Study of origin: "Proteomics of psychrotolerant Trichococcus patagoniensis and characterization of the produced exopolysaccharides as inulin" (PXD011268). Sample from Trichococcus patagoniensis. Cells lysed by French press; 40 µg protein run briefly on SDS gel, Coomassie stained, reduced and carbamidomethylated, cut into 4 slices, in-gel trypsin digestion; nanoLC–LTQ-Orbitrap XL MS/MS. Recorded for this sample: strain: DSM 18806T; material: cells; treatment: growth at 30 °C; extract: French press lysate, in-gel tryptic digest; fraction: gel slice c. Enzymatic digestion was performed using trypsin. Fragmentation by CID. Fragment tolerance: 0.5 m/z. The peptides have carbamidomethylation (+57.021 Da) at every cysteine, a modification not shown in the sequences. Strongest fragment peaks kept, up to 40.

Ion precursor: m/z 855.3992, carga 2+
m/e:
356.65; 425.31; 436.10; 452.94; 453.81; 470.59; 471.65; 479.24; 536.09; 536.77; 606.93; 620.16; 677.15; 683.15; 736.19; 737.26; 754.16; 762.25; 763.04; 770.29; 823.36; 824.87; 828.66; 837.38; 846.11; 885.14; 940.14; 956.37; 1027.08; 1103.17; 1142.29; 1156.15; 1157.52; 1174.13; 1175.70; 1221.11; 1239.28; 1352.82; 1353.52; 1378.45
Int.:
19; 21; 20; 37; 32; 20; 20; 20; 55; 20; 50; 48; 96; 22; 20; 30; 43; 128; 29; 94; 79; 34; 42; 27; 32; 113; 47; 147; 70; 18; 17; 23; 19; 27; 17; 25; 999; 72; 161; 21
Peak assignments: 536.09 -> y5 | 606.93 -> y6 | 770.29 -> y7 | 885.14 -> y8 | 956.37 -> y9 | 1027.08 -> y10 | 1142.29 -> y11 | 1239.28 -> y12 | 620.16 -> y12 2+ | 1353.52 -> y13 | 677.15 -> y13 2+ | 762.25 -> y15 2+ | 683.15 -> b7 | 754.16 -> b8 | 940.14 -> b10 | 1103.17 -> b11 | 1174.13 -> b12 | 1378.45 -> b14 | 452.94 -> b5-H2O | 736.19 -> b8-H2O | 737.26 -> b8-NH3 | 846.11 -> precursor-H2O 2+
Possible sequences:
- SVGLNPDAADYAGM(+15.99)NAK [0.99]
Explained intensity: 81%; Cleavages seen: 11 of 16; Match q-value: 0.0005; Species: Trichococcus patagoniensis; Residues the ladder does not order: S1-V2, G3-L4, G13-M14, N15-K17